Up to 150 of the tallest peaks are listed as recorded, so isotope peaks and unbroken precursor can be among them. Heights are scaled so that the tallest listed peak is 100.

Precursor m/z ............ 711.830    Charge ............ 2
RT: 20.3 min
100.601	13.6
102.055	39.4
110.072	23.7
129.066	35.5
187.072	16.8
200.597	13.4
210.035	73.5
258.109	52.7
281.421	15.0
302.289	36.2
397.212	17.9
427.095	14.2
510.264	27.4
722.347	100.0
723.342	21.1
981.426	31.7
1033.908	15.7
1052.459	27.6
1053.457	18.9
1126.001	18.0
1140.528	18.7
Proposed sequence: AGELAGSDPDYATR - 0.90
Molecular formula: C59H91N17O24
Theoretical neutral mass: 1421.6423 Da
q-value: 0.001
Measured neutral mass: 1421.645 Da
Annotated peaks: 102.055 is immonium E | 129.066 is b2 | 187.072 is int(GE) | 258.109 is b3 | 510.264 is y4 | 722.347 is y6 | 981.426 is y9 | 1052.459 is y10 | 1053.457 is y10 13C

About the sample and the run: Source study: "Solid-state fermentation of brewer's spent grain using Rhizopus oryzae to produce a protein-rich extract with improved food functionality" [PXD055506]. The study's record names Hordeum vulgare and Rhizopus arrhizus. The sample: treatment: solid-state fermentation with Rhizopus oryzae; material: brewer's spent grain. Protein digestion was performed with trypsin. Instrument = Q Exactive HF; fragmentation = HCD.